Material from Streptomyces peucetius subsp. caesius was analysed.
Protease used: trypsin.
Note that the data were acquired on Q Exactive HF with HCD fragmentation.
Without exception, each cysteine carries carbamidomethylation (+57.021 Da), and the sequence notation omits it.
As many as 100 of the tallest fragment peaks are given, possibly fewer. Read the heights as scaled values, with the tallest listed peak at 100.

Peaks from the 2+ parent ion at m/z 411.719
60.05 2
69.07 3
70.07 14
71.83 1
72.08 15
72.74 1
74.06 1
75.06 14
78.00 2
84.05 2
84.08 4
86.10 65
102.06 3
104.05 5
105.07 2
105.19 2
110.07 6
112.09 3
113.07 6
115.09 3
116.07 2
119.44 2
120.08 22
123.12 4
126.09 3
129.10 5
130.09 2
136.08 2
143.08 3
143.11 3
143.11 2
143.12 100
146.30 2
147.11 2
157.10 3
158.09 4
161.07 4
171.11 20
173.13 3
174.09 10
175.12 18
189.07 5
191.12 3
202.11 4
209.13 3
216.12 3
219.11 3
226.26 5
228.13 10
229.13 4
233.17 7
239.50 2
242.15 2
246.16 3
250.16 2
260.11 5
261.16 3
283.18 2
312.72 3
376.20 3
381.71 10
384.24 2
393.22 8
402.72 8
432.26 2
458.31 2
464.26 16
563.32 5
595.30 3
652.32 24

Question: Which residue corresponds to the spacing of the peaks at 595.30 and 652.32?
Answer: Measured gap 57.02 versus residue mass 57.02: a match to glycine (G).

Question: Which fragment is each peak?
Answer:
- 175.12: y1 +R
- 246.16: y2 +A
- 393.22: y3 +F
- 464.26: y4 +A
- 595.30: y5 +M
- 652.32: y6 +G
- 171.11: b2 +GI
- 228.13: b3 +G
- 158.09: y1-NH3
- 229.13: y2-NH3
- 376.20: y3-NH3
- 143.12: a2
- 402.72: precursor-H2O++
- 161.07: int. GM-CO
- 189.07: int. GM
- 191.12: int. AF-CO
- 219.11: int. AF
- 260.11: int. GMA
- 86.10: imm. L/I
- 104.05: imm. M
- 112.09: imm. R-NH3
- 120.08: imm. F

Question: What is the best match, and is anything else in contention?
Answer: GIGMAFAR (prob. 99%)

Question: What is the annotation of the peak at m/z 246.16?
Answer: The peak at m/z 246.16 is the ion y2, which here means the last 2 residues (AR), charge 1+.

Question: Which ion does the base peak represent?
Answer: m/z 143.12 corresponds to a2, i.e. the first 2 residues (GI), charge 1+, minus CO.

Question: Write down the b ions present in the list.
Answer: b2 and b3.